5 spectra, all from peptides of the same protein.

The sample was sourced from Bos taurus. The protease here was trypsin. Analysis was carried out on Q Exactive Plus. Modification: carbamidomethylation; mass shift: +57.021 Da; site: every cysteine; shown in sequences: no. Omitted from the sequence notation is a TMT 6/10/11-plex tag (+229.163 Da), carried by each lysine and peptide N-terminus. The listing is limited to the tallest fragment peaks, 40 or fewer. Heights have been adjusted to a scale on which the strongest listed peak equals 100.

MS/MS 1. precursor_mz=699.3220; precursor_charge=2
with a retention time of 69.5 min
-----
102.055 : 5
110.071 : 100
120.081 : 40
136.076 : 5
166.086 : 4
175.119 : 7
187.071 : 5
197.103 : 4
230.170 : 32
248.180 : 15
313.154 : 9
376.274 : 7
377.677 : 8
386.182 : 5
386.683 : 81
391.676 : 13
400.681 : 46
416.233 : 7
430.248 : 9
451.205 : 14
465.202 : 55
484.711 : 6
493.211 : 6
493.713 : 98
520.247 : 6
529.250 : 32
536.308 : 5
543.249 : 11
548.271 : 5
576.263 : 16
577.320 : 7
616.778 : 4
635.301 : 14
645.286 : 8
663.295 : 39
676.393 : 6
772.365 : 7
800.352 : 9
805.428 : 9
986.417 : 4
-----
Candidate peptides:
1) GECSHEGVFF (prob. 0.99)
Matched peaks:
166.09: y1+
313.15: y2+
416.23: b2+
576.26: b3+
663.30: b4+
800.35: b5+
400.68: b5++
465.20: b6++
986.42: b7+
493.71: b7++
543.25: b8++
616.78: b9++
645.29: b4-H2O+
391.68: b5-H2O++
484.71: b7-H2O++
548.27: a3+
635.30: a4+
187.07: int(EG)
102.06: immonium E
110.07: immonium H
120.08: immonium F
230.17: whole tag

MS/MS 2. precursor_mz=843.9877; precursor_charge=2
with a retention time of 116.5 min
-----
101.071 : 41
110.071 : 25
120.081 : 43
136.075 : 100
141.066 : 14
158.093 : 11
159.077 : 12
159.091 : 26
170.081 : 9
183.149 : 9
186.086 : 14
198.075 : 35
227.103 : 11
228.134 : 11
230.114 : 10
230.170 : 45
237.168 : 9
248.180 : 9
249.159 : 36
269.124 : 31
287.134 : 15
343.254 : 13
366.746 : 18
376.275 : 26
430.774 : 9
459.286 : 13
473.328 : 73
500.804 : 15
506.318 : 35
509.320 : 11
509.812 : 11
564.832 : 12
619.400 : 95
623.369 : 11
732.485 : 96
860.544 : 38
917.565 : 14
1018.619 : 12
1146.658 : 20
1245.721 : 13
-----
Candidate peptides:
1) LYLIQGTQVYIF (prob. 0.99)
Matched peaks:
343.25: b1+
506.32: b2+
619.40: b3+
732.49: b4+
860.54: b5+
917.57: b6+
1018.62: b7+
141.07: int(GT-H2O)
158.09: int(QG-CO)
159.08: int(GT)
186.09: int(QG)
228.13: int(QV)
230.11: int(TQ)
269.12: int(QGT-H2O)
287.13: int(QGT)
101.07: immonium Q
120.08: immonium F
136.08: immonium Y
230.17: whole tag

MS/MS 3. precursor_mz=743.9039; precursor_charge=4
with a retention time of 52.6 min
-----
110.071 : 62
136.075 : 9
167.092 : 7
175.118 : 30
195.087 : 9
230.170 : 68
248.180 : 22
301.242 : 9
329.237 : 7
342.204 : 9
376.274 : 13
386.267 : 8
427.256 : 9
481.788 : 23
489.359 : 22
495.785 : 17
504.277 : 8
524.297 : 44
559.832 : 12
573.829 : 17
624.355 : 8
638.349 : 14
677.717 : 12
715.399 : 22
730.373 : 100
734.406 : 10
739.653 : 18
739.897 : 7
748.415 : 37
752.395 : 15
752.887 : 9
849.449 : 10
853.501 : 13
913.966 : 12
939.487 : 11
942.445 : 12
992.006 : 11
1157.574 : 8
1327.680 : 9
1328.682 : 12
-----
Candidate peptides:
1) RAPELGHGVEGGNVAKPDPEVTER (prob. 0.99)
Matched peaks:
175.12: y1+
504.28: y4+
730.37: y6+
942.45: y8+
849.45: y14++
913.97: y15++
992.01: y17++
386.27: b1+
342.20: b4++
853.50: b6+
427.26: b6++
495.79: b7++
524.30: b8++
573.83: b9++
638.35: b10++
752.40: b13++
677.72: b16+++
748.42: b18+++
739.65: parent-NH3++++
167.09: int(GH-CO)
195.09: int(GH)
110.07: immonium H
230.17: whole tag
739.90: parent-NH3++++ isotope

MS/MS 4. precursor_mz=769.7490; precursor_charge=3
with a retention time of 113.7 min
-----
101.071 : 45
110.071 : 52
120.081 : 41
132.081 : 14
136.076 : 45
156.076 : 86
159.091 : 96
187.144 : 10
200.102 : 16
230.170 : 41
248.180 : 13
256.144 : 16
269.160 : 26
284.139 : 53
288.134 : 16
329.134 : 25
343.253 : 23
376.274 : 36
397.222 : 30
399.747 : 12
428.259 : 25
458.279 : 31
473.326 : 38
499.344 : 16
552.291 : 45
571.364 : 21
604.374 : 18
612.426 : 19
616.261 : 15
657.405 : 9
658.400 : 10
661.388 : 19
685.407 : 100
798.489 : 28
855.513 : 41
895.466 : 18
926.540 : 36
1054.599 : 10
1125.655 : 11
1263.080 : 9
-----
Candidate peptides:
1) LDLNLGAQATWTELPWLH (prob. 0.99)
Matched peaks:
156.08: y1+
269.16: y2+
552.29: y4+
895.47: y7+
343.25: b1+
458.28: b2+
571.36: b3+
685.41: b4+
798.49: b5+
855.51: b6+
926.54: b7+
1054.60: b8+
200.10: int(AQ)
256.14: int(PW-CO)
284.14: int(PW)
288.13: int(TW)
397.22: int(LPW)
101.07: immonium Q
110.07: immonium H
159.09: immonium W
230.17: whole tag

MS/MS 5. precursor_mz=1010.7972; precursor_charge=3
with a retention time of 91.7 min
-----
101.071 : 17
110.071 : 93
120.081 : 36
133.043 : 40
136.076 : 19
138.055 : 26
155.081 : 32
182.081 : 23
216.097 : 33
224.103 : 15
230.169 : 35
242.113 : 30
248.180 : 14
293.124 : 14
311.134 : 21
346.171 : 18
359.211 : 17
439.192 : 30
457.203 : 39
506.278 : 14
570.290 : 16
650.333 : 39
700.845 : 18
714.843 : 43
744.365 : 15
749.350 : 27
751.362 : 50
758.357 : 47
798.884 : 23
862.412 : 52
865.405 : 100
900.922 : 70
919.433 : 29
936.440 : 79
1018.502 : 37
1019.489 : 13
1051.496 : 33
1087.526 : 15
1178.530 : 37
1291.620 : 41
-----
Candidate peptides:
1) EFGSPDGVCLHSVDAAFTCPGSSQLY (prob. 0.99)
Matched peaks:
182.08: y1+
751.36: y7+
359.21: b1+
506.28: b2+
650.33: b4+
862.41: b6+
919.43: b7+
1018.50: b8+
1178.53: b9+
1291.62: b10+
714.84: b11++
758.36: b12++
865.41: b14++
900.92: b15++
936.44: b16++
749.35: b12-H2O++
798.88: b13-H2O++
1051.50: b18-H2O++
155.08: int(PG)
216.10: int(SQ)
224.10: int(GSP-H2O)
242.11: int(GSP)
439.19: int(HSVD)
457.20: int(PGSSQ)
570.29: int(PGSSQL)
101.07: immonium Q
110.07: immonium H
120.08: immonium F
133.04: immonium C(cam)
136.08: immonium Y
230.17: whole tag

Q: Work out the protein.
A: Hemopexin (HPX, Q3SZV7).

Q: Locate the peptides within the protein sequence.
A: RAPELGHGVEGGNVAKPDPEVTER (28-51), GECSHEGVFF (153-162), LYLIQGTQVYIF (311-322), EFGSPDGVCLHSVDAAFTCPGSSQLY (341-366), LDLNLGAQATWTELPWLH (376-393).

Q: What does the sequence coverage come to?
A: 90 of its 459 residues (20%).